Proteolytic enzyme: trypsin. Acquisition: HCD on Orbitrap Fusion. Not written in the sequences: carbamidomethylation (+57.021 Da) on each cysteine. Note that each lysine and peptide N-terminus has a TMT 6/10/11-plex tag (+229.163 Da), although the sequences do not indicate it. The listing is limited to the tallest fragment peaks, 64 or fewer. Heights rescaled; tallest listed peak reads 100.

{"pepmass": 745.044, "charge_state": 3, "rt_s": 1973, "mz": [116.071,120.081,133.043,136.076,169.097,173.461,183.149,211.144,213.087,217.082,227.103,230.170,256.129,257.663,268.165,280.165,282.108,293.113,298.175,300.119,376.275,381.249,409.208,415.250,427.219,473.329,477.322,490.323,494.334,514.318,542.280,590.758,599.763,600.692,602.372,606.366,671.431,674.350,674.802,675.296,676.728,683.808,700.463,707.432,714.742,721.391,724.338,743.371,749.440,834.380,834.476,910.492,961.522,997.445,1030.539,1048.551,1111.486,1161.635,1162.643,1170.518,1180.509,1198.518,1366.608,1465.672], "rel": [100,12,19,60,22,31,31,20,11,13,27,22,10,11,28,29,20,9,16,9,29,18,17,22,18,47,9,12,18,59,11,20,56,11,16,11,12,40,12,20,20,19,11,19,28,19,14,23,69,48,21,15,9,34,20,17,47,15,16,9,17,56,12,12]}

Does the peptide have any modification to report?
No reportable modification.

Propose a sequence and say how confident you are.
NAVCCYNSPAVILPISEP
Estimated confidence: 99%
Other possibilities: n/a

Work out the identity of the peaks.
m/z 116.07: y_1
m/z 133.04: immonium C(cam)
m/z 136.08: immonium Y
m/z 227.10: y_2-H2O
m/z 230.17: tag ion
m/z 256.13: internal-SPA
m/z 268.17: internal-PAV
m/z 280.17: internal-PIS-H2O
m/z 298.18: internal-PIS
m/z 381.25: internal-PAVI
m/z 415.25: b_2
m/z 427.22: y_4-H2O
m/z 494.33: internal-PAVIL
m/z 514.32: b_3
m/z 542.28: y_5
m/z 674.35: b_4
m/z 834.38: b_5
m/z 997.45: b_6
m/z 1111.49: b_7
m/z 1170.52: a_8
m/z 1180.51: b_8-H2O
m/z 1198.52: b_8
m/z 1366.61: b_10
m/z 1465.67: b_11

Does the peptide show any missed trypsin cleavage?
None present.

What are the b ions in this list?
b2, b3, b4, b5, b6, b7, b8, b10 and b11.